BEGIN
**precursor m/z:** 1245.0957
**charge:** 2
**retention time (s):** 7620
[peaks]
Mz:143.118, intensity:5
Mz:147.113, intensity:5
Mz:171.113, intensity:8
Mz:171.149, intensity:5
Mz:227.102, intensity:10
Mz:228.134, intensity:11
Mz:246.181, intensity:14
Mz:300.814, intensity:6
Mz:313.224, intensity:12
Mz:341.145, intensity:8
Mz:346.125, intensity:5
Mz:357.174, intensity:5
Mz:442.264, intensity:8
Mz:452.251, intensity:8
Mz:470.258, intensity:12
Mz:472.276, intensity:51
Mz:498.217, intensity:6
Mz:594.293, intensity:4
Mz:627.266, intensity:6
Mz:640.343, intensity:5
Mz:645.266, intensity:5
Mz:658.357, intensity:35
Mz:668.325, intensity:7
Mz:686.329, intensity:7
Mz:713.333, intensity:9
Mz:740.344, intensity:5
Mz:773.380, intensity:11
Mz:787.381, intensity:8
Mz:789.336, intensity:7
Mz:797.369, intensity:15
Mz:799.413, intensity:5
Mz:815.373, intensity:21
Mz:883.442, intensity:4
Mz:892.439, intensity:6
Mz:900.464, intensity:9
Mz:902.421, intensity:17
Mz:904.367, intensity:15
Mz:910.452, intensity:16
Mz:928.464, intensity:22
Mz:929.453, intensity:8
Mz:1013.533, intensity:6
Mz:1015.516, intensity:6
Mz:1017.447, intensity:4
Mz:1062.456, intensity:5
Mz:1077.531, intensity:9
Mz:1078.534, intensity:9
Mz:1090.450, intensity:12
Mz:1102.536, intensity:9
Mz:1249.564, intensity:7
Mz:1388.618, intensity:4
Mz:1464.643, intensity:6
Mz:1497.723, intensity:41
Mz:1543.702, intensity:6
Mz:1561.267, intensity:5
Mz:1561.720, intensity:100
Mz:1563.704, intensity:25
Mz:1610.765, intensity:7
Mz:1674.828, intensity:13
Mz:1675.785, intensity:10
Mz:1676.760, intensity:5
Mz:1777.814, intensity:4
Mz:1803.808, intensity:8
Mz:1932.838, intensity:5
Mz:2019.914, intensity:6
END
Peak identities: 147.113 [y1] | 246.181 [y2] | 472.276 [y4] | 658.357 [y5] | 773.380 [y6] | 902.421 [y7] | 1015.516 [y8] | 1102.536 [y9] | 1249.564 [y10] | 1464.643 [y12] | 1561.720 [y13] | 1674.828 [y14] | 2019.914 [y17] | 171.113 [b2] | 228.134 [b3] | 470.258 [b5] | 686.329 [b7] | 815.373 [b8] | 928.464 [b9] | 640.343 [y5-H2O] | 1497.723 [y13-CH4SO] | 1543.702 [y13-H2O] | 452.251 [b5-H2O] | 668.325 [b7-H2O] | 797.369 [b8-H2O] | 910.452 [b9-H2O] | 143.118 [a2] | 442.264 [a5] | 787.381 [a8] | 900.464 [a9] | 227.102 [internal PE] | 346.125 [internal ESE]
Top candidate: GLGLESEELPSQM(+15.99)SIEDWPEVK (prob. 0.99)
Modifications: oxidation on M13
Theoretical neutral mass: 2488.1679 Da
Precursor mass error: +3.6 ppm
Matched intensity: 68%
Cleavages seen: 16 of 21
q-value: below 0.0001
Protein: Alpha-methylacyl-CoA racemase (Amacr, Q7TP08)
Protein's organism: Rattus norvegicus
Observed mass: 2488.177 Da
Order taken from the database: G1-L2, L4-E5, S6-E7, S11-Q12, P19-E20

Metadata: The sample comes from Rattus norvegicus. Conditions of this sample: strain: Sprague-Dawley; material: liver; treatment: none (standard diet alone); dose: 0 mg/kg body weight; medium: standard diet; time: 12 weeks. The proteins were cleaved with trypsin. Acquired on Q Exactive with HCD.